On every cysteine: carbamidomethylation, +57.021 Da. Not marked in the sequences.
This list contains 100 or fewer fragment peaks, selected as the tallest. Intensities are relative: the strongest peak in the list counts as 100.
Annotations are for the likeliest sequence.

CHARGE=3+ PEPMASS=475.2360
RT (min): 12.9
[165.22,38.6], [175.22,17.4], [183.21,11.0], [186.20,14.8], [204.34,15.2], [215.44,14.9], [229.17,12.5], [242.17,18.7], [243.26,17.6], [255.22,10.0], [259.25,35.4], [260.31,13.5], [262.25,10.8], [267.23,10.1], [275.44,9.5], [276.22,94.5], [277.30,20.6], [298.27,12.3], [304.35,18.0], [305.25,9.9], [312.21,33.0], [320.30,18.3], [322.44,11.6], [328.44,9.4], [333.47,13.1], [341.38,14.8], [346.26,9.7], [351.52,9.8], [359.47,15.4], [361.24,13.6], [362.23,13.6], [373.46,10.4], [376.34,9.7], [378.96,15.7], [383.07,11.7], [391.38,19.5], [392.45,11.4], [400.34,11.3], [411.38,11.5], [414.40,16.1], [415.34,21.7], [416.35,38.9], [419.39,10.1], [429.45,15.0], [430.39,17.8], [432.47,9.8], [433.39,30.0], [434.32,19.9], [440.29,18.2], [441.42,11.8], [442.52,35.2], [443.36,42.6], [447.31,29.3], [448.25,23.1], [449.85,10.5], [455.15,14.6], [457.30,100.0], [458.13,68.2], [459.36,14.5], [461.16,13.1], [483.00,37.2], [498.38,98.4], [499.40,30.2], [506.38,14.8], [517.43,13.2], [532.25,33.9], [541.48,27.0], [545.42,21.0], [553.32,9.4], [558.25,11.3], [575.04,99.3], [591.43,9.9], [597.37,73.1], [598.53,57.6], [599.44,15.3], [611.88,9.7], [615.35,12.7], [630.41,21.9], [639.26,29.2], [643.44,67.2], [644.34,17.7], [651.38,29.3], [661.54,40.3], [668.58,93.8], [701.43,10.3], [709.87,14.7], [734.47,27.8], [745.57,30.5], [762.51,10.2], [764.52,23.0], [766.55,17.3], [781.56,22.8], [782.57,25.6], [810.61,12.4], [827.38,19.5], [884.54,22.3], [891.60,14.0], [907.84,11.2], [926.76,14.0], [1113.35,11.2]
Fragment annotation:
575.04  y9++
498.38  y3
276.22  b2
668.58  y5
597.37  y4
643.44  b5
312.21  y2
499.40  y3 isotope
781.56  y6
391.38  y6++ or b3
827.38  b7
644.34  b5 isotope
175.22  y1
414.40  b7++
378.96  b6++
506.38  b4
517.43  y8++
322.44  b5++
ID: FQDDHLAVWHR - almost certain, 99%
Modifications: none | Elemental formula: C65H90N20O17 | Precursor mass error: +4.8 ppm | Cleavages seen: 9 of 10 | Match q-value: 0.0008 | From protein: eIF-4F 25 kDa subunit (100037428, A1YVX3) | Taxon: Bombyx mori | Observed mass: 1422.686 Da | Residues whose order the peaks leave open: F1-Q2

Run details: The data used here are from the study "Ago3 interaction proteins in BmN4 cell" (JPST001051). The specimen is from Bombyx mori. Conditions of this sample: strain: BmN4; material: cell lysate; extract: anti-Ago3 immunoprecipitate. Protein digestion was performed with trypsin. Which instrument and fragmentation? LTQ Orbitrap Velos and CID. Expect fragment mass errors of up to 0.5 m/z.